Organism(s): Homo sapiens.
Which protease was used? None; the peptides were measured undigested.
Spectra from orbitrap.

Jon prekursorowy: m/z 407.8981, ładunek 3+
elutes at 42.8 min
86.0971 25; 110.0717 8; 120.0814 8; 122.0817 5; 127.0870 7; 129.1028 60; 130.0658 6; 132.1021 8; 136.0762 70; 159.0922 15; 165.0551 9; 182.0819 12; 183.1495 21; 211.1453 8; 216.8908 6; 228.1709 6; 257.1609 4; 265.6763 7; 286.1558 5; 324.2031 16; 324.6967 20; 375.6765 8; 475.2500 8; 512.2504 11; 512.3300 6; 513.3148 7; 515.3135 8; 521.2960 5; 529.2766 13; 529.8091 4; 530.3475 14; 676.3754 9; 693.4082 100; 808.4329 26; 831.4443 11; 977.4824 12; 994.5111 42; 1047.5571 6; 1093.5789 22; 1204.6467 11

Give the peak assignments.
y1 +Y 182.08; y5 693.41; y6 +D 808.43; y7 +W 994.51; y8 +V 1093.58; b2 +KV 228.17; b4 +WD 529.28; y5-NH3 676.38; y7-NH3 977.48; b2-NH3 211.15; b4-NH3 512.25; int. VW 286.16; int. LRKN 512.33; int. DLRK 513.31; imm(L/I) 86.10; imm(Y) 136.08; imm(W) 159.09

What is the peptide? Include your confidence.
{"KVWDLRKNY": "near certain, 99%"}

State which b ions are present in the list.
b2 and b4.

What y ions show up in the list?
y1, y5, y6, y7 and y8.

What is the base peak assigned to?
That peak, m/z 693.4082, is y5: the last 5 residues (LRKNY), charge 1+.